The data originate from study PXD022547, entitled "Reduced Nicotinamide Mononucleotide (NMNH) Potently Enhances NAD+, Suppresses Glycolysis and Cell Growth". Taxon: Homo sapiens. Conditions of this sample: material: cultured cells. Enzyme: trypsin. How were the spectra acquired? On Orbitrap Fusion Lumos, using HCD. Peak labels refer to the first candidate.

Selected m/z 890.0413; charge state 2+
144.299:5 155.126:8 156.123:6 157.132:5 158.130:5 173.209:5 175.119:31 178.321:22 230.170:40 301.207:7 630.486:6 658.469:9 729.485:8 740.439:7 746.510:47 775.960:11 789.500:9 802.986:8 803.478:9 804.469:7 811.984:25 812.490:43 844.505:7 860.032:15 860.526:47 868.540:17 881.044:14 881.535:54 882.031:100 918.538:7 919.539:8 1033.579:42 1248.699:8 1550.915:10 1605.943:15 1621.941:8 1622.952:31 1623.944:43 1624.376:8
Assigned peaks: 175.12 is y(1) | 230.17 is whole tag | 301.21 is b(1) | 658.47 is b(2) | 729.49 is y(4)-NH3 | 746.51 is y(4) | 789.50 is b(3) | 802.99 is b(8)(2+) | 844.51 is y(5)-NH3 | 881.04 is prec-H2O(2+) | 881.54 is prec-NH3(2+) | 882.03 is prec-NH3(2+) isotope | 918.54 is b(4) | 919.54 is b(4) isotope | 1033.58 is b(5)
Plausible peptides:
- (+229.16)-AK(+229.16)MEDTLK(+229.16)R (99%)
Chemical formula: C69[13C]12H142N17[15N]3O21S | Calculated monoisotopic mass: 1778.0693 Da | Backbone bonds with an ion: 6 of 8 | From protein: Glycine--tRNA ligase (GARS1, P41250) | Protein positions: 122-130 | Order taken from the database: T6-K8